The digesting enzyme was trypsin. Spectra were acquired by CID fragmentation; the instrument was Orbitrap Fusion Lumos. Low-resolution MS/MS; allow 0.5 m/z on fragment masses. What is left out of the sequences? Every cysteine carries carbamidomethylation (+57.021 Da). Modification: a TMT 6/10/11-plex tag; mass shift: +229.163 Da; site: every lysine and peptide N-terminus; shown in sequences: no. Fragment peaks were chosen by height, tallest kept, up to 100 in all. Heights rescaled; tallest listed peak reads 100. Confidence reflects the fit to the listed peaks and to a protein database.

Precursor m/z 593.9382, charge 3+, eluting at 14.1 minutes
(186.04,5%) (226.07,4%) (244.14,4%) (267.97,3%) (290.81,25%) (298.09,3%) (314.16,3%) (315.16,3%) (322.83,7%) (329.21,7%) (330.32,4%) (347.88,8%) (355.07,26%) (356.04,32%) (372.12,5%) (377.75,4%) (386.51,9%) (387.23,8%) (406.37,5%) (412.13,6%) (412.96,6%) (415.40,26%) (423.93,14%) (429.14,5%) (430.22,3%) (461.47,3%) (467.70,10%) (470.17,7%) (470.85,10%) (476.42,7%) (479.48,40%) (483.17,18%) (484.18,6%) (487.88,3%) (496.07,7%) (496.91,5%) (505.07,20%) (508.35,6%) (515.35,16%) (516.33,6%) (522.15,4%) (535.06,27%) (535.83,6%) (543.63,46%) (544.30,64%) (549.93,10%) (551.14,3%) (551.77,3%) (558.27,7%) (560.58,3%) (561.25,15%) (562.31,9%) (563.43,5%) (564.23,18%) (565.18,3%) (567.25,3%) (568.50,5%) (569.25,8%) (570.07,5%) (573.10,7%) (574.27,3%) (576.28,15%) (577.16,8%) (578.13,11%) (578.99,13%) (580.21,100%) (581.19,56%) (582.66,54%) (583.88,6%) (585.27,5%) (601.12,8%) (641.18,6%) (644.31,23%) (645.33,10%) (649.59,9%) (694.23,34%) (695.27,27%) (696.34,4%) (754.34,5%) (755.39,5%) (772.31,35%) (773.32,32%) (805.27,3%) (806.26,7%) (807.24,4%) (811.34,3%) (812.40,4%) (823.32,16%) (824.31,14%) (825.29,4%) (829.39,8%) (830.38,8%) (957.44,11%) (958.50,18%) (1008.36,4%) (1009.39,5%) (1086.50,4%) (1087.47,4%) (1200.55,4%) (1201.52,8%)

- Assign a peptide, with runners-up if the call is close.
  VGEEQGQENPPDHD (confident)

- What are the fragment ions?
  290.81 is y5^2+ | 329.21 is b1 | 347.88 is y6^2+ | 412.13 is y7^2+ | 415.40 is b6^2+ | 479.48 is b7^2+ | 483.17 is y4 | 484.18 is y4 isotope | 505.07 is y9^2+ | 515.35 is b3 | 516.33 is b3 isotope | 543.63 is b8^2+ | 580.21 is y5 | 601.12 is b9^2+ | 644.31 is b4 | 645.33 is b4 isotope | 649.59 is b10^2+ | 694.23 is y6 | 754.34 is b5-18 | 772.31 is b5 | 811.34 is b6-18 | 812.40 is b6-17 | 823.32 is y7 | 829.39 is b6 | 957.44 is b7 | 1008.36 is y9 | 1086.50 is b8 | 1200.55 is b9

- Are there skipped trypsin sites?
  It has none.

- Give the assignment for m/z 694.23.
  Ion: y6. m/z: 694.23. Corresponds to the last 6 residues (NPPDHD), charge 1+.